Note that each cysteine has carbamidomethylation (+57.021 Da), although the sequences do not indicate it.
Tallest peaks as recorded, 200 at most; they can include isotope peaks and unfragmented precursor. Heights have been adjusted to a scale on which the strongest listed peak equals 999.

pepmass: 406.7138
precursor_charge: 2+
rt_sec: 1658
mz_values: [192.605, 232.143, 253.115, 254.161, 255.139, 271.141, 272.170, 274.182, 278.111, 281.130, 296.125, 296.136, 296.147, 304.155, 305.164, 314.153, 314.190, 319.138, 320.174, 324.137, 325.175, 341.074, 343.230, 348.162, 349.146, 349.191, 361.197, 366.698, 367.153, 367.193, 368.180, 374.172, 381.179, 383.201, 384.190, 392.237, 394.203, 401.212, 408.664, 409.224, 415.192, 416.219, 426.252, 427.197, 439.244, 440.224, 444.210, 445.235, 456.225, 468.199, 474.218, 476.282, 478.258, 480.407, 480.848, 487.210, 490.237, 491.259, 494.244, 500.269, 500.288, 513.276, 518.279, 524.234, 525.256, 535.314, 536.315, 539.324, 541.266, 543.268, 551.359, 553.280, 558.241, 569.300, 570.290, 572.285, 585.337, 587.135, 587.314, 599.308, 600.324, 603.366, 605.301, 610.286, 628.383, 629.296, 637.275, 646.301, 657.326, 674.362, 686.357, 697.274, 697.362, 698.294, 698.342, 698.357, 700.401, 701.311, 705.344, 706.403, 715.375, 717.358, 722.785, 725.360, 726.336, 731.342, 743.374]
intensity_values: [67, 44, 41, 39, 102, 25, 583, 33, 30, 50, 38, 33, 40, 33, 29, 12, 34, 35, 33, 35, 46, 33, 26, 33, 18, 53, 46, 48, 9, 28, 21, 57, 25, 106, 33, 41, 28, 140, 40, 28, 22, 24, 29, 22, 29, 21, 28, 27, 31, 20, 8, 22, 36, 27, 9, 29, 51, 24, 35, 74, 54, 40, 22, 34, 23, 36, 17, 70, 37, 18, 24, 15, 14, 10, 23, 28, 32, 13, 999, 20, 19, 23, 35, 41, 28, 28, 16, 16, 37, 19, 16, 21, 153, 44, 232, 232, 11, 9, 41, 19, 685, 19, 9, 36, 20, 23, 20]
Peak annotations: 272.170 [y2], 401.212 [y3], 500.288 [y4], 587.314 [y5], 715.375 [y6], 541.266 [b5], 254.161 [y2-H2O], 383.201 [y3-H2O], 384.190 [y3-NH3], 569.300 [y5-H2O], 570.290 [y5-NH3], 697.362 [y6-H2O], 698.342 [y6-NH3], 349.191 [y6-H2O²⁺], 296.125 [b3-NH3], 394.203 [b4-H2O], 524.234 [b5-NH3], 444.210 [int. QSVE]
Proposed peptide: PQSVEPR
Match confidence: very likely, 90%
PTMs: none; Formula: C34H57N11O12; Monoisotopic mass: 811.4188 Da; Share of listed intensity explained: 53%; Species: Caulobacter vibrioides; Peptide ends: one end was not made by the enzyme

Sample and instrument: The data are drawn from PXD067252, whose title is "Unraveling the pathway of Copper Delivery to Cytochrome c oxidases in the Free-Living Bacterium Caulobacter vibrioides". Sample origin: Caulobacter vibrioides NA1000. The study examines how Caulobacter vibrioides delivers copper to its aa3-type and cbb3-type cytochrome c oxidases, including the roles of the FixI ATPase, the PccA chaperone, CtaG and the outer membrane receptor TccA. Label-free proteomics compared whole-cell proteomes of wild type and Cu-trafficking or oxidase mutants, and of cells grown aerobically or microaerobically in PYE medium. The sample: strain: NA1000; material: whole cells. Digestion protease: trypsin. The spectra were recorded on timsTOF Pro.